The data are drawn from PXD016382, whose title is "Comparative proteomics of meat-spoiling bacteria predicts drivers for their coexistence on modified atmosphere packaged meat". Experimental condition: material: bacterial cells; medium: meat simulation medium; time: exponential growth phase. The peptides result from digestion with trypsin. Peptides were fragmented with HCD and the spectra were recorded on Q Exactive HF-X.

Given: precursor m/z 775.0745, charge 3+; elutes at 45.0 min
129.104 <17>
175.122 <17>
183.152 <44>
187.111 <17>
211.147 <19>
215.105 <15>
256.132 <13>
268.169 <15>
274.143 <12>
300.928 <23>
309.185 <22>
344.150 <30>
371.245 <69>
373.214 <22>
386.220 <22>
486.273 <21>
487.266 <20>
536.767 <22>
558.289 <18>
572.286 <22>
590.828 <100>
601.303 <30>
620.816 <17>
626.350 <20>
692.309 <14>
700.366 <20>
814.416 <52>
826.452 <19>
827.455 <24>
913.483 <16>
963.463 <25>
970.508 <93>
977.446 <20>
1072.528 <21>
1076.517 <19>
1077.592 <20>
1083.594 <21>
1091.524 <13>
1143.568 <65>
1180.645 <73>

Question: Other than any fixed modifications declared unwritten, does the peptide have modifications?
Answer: Negative.

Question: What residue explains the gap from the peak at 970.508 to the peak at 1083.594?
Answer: For a gap of 113.086, the match is leucine or isoleucine (L/I), with residue mass 113.084.

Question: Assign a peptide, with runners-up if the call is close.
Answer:
1. DKEKEEELAAPIGVNVDDPVR, probability 0.99

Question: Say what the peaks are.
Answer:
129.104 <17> ?
175.122 <17> y1
183.152 <44> internal-PI-28
187.111 <17> internal-VD-28
211.147 <19> internal-PI
215.105 <15> internal-VD
256.132 <13> ?
268.169 <15> internal-PIG
274.143 <12> ?
300.928 <23> ?
309.185 <22> ?
344.150 <30> ?
371.245 <69> y3
373.214 <22> ?
386.220 <22> ?
486.273 <21> y4
487.266 <20> ?
536.767 <22> b9(2+)
558.289 <18> ?
572.286 <22> b10(2+)
590.828 <100> y11(2+)
601.303 <30> y5
620.816 <17> b11(2+)
626.350 <20> y12(2+)
692.309 <14> ?
700.366 <20> y6
814.416 <52> y7
826.452 <19> ?
827.455 <24> ?
913.483 <16> y8
963.463 <25> ?
970.508 <93> y9
977.446 <20> ?
1072.528 <21> b9
1076.517 <19> ?
1077.592 <20> ?
1083.594 <21> y10
1091.524 <13> ?
1143.568 <65> b10
1180.645 <73> y11
Probably mixed in: SSVVVVGTQWGDEGK, 2+, precursor 774.40. Ions: b3 at 274.143, b4 at 373.214, y9 at 977.446, y10 at 1076.517